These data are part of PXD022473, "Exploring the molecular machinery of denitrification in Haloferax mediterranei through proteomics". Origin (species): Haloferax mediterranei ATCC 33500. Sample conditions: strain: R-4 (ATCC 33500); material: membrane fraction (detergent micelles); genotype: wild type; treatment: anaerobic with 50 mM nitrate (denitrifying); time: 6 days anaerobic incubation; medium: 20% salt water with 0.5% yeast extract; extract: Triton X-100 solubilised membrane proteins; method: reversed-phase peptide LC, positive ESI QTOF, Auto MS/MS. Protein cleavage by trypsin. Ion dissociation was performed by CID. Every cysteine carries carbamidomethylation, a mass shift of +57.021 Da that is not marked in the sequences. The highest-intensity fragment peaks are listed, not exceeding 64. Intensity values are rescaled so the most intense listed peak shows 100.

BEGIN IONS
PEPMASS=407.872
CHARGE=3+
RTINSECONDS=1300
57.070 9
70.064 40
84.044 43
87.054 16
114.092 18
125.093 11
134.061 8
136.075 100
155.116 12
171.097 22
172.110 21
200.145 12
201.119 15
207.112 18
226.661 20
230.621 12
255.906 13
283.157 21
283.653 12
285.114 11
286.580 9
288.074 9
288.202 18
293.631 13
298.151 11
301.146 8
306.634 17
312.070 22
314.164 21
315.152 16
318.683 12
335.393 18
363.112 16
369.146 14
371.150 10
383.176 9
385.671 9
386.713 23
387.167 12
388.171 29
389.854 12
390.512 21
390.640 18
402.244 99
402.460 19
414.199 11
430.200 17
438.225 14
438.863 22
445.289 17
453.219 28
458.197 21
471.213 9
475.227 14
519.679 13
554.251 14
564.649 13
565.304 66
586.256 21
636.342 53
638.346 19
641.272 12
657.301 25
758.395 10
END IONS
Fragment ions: 136.075 (immonium Y) | 402.244 (y(3)) | 565.304 (y(4)) | 636.342 (y(5)) | 84.044 (immonium Q-NH3) | 657.301 (b(6)) | 283.157 (y(4)++) | 586.256 (b(5)) | 458.197 (b(4)) | 288.202 (y(2)) | 430.200 (a(4)) | 87.054 (immonium N) | 369.146 (b(3)-H2O) | 293.631 (b(5)++) | 387.167 (b(3)) | 285.114 (b(5)-NH3++)
Rank 1: DRDAQAYNIR
P(correct): 99%
Other candidates: none in contention
Modifications: none
Explained intensity: 42%
Bonds covered: 6 of 9
Residues the ladder does not order: D1-D3, I9-R10